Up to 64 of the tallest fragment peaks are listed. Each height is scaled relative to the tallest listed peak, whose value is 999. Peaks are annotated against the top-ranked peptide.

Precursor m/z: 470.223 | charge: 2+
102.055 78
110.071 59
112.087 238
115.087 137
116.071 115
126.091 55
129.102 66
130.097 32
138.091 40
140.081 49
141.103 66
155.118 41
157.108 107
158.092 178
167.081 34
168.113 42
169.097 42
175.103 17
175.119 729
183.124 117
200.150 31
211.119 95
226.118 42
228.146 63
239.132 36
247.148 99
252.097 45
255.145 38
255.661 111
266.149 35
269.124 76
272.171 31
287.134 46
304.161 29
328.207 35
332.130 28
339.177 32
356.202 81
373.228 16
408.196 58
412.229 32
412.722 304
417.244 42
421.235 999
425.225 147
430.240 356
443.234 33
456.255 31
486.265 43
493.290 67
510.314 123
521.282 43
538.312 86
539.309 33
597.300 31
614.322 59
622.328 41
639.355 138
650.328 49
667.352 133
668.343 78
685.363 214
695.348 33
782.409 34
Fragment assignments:
- 102.055: immonium E
- 112.087: immonium R-NH3
- 157.108: y1-H2O
- 158.092: y1-NH3
- 175.119: y1
- 200.150: a2
- 211.119: b2-NH3
- 228.146: b2
- 287.134: y2-NH3
- 304.161: y2
- 328.207: a3
- 339.177: b3-NH3
- 356.202: b3
- 417.244: y3
- 421.235: p-H3PO4²⁺
- 425.225: b4-H3PO4
- 486.265: y4-H3PO4
- 538.312: b5-H3PO4
- 614.322: y5-H3PO4
- 667.352: b6-H3PO4
- 685.363: y6-H3PO4
Leading candidate: RAQS[Phospho]IER
Est. probability: 0.99
Molecular formula: C34H63N14O15P | Explained intensity: 54% | Source protein: Etoposide-induced protein 2.4 homolog (EI24, O14681) | Protein positions: 53-59 | Species: Homo sapiens | Precursor neutral mass: 938.431 Da | Order not fixed by the main ion series: R1-A2

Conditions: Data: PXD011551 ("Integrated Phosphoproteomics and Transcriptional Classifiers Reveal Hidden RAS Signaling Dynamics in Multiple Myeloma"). The sample was obtained from Homo sapiens. Sample conditions: health: multiple myeloma; strain: MM.1S; extract: phosphopeptide enrichment (Fe3+-IMAC). Enzymatic digestion was performed using trypsin. Spectra from Q Exactive Plus, fragmentation method HCD.